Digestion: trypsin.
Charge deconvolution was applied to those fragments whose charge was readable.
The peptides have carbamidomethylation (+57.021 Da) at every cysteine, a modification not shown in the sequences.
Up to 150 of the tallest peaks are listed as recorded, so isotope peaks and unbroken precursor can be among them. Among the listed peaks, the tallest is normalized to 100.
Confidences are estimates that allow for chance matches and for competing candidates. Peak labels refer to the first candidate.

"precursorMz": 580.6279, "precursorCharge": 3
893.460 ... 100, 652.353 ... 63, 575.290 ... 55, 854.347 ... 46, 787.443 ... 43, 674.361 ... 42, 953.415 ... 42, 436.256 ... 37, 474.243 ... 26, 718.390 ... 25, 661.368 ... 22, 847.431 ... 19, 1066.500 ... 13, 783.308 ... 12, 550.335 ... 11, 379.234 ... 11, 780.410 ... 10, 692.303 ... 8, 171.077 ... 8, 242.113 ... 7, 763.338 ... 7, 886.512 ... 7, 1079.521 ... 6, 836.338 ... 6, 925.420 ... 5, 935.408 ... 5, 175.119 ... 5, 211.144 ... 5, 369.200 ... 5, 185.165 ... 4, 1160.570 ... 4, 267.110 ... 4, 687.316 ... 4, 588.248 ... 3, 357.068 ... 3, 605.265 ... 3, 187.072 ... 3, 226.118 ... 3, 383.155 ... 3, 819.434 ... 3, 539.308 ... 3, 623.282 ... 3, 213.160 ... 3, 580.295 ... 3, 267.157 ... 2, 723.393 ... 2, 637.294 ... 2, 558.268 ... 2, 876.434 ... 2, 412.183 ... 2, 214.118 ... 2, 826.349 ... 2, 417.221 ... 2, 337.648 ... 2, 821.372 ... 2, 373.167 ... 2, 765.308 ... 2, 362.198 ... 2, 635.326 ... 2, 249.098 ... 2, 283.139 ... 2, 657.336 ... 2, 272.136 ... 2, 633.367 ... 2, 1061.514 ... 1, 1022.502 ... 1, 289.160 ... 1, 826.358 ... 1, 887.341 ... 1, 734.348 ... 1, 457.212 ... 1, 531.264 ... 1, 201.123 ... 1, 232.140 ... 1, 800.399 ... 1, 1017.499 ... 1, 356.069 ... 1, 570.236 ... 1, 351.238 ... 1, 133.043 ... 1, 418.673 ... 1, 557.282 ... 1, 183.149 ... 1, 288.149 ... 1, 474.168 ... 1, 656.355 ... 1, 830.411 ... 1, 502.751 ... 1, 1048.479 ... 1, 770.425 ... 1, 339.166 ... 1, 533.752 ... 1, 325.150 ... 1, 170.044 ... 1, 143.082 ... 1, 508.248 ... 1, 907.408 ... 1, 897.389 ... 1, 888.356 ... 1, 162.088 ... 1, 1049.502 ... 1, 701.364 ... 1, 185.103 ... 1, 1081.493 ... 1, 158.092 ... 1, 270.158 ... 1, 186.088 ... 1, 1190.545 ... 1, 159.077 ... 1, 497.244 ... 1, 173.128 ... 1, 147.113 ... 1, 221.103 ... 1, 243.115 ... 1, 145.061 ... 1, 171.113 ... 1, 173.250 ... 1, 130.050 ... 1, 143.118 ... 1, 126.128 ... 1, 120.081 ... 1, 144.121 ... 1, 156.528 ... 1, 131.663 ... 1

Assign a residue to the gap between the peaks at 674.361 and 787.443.
Observed 113.082, residue mass 113.084, matched to leucine or isoleucine (L/I).

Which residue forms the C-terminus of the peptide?
R = arginine.

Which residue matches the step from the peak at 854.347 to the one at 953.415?
Gap 99.068: valine (V), residue mass 99.068.

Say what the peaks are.
175.119 → y1 +R
289.160 → y2 +N
417.221 → y3 +Q
474.243 → y4 +G
575.290 → y5 +T
288.149 → y5^2
674.361 → y6 +V
787.443 → y7 +L
886.512 → y8 +V
267.110 → b2 +EH
623.282 → b6
783.308 → b7 +C
854.347 → b8 +A
953.415 → b9 +V
1066.500 → b10 +L
533.752 → b10^2
158.092 → y1-17
272.136 → y2-17
457.212 → y4-17
557.282 → y5-18
558.268 → y5-17
657.336 → y6-17
249.098 → b2-18
605.265 → b6-18
383.155 → b7-18^2
836.338 → b8-18
418.673 → b8-18^2
935.408 → b9-18
826.349 → a8
925.420 → a9
143.118 → internal-AV-28
159.077 → internal-TG
171.113 → internal-AV
173.128 → internal-VT-28
185.165 → internal-VL-28
186.088 → internal-GQ
201.123 → internal-VT
213.160 → internal-VL
588.248 → internal-PTGTCA
133.043 → imm. C(cam)

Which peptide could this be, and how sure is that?
EHPTGTCAVLVTGQNR - probable, 90%

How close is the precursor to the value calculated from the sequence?
That is an error of +11.4 ppm, since the calculated m/z is 580.6213.

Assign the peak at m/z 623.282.
Identity of m/z 623.282: b6 - the first 6 residues (EHPTGT), charge 1+.

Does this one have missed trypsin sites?
No missed sites.